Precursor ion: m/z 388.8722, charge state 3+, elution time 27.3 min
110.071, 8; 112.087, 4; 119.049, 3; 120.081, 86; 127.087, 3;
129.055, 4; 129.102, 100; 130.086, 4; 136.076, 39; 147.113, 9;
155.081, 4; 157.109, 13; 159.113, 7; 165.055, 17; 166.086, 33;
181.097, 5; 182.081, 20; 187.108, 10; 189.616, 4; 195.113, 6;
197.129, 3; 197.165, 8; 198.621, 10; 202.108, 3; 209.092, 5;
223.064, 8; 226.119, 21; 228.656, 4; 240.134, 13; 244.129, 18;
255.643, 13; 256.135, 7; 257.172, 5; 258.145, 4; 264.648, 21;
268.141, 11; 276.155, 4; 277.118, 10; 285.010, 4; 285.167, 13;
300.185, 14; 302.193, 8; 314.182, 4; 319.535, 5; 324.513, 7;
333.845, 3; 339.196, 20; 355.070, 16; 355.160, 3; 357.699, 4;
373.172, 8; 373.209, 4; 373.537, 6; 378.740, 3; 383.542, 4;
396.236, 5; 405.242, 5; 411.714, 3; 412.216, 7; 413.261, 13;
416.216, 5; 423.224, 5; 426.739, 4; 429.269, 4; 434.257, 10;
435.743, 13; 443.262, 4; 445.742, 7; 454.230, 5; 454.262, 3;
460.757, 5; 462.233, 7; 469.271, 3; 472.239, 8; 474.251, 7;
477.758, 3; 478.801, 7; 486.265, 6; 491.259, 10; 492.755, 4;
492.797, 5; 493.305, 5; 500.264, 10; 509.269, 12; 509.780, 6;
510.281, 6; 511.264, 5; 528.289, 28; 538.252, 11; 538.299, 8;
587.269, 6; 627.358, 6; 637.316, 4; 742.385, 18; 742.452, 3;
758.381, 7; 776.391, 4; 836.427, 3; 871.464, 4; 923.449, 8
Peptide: RQKDVDKEF, 99%
Formula: C50H81N15O17; Calculated monoisotopic mass: 1163.5935 Da; Explained intensity: 38%; Organism: Homo sapiens; Observed mass: 1163.595 Da; Residues the ladder does not order: R1-Q2
Ions assigned:
| m/z | ion |
|---|---|
| 112.09 | imm R-NH3 |
| 120.08 | imm F |
| 166.09 | y1 |
| 198.62 | b3-NH3²⁺ |
| 255.64 | b4-H2O²⁺ |
| 256.14 | b4-NH3²⁺ |
| 257.17 | a2 |
| 264.65 | b4²⁺ |
| 268.14 | b2-NH3 |
| 277.12 | y2-H2O |
| 285.17 | b2 |
| 314.18 | b5²⁺ |
| 355.16 | int(DKE-H2O) |
| 373.17 | int(DKE) |
| 396.24 | b3-NH3 |
| 413.26 | b3 |
| 423.22 | y3 |
| 426.74 | b7-H2O²⁺ |
| 435.74 | b7²⁺ |
| 472.24 | int(VDKE) |
| 491.26 | b8-H2O²⁺ |
| 500.26 | b8²⁺ |
| 510.28 | b4-H2O |
| 511.26 | b4-NH3 |
| 528.29 | b4 |
| 538.25 | y4 |
| 627.36 | b5 |
| 637.32 | y5 |
| 742.39 | b6 |

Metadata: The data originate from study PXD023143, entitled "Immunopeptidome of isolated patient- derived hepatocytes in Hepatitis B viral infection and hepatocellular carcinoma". The origin of the sample is Homo sapiens. Sample conditions: extract: HLA-I bound peptides (immunoprecipitation). Sample preparation did not include digestion with a protease. Acquisition: HCD on Orbitrap Fusion Lumos.